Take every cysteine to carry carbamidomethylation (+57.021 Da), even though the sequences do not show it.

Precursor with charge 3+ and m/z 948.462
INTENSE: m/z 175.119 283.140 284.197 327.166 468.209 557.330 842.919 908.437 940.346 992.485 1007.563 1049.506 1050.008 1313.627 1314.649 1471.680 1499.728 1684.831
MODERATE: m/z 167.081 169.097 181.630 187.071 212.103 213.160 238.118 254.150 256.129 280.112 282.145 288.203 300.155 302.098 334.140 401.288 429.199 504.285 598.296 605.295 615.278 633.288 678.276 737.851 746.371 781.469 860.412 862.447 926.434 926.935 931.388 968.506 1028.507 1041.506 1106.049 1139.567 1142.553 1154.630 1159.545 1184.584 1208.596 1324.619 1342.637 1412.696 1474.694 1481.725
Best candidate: EGIEGFINPAMPLCCFPEGSHVLIR
Confidence in the match: secure
Other candidates: none found
Mods: only the fixed ones; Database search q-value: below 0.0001; Precursor neutral mass: 2842.364 Da
Assigned peaks: 175.119 y1 | 288.203 y2 | 401.288 y3 | 781.469 y7 | 1007.563 y9 | 504.285 y9++ | 1154.630 y10 | 1474.694 y12 | 737.851 y12++ | 1684.831 y14 | 842.919 y14++ | 908.437 y15++ | 992.485 y17++ | 1049.506 y18++ | 1106.049 y19++ | 187.071 b2 | 300.155 b3 | 429.199 b4 | 633.288 b6 | 746.371 b7 | 860.412 b8 | 1028.507 b10 | 1159.545 b11 | 282.145 b3-H2O | 468.209 b5-H2O | 615.278 b6-H2O | 605.295 a6 | 169.097 PA internal | 212.103 NP internal | 213.160 VL internal | 283.140 NPA internal | 334.140 EGF internal | 678.276 PLCCF internal | 1050.008 y18++ iso1

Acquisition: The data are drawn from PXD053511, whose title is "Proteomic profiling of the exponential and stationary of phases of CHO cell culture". Organism: Cricetulus griseus. The sample: strain: CHO-K1GS (non-antibody producing); material: cell pellet; medium: CD FortiCHO with 4 mM L-glutamine; treatment: cycloheximide before harvest; dose: 100 µg/ml for 5 min; time: 96 h (exponential phase). Protease used: trypsin. How were the spectra acquired? On Orbitrap Eclipse, using HCD.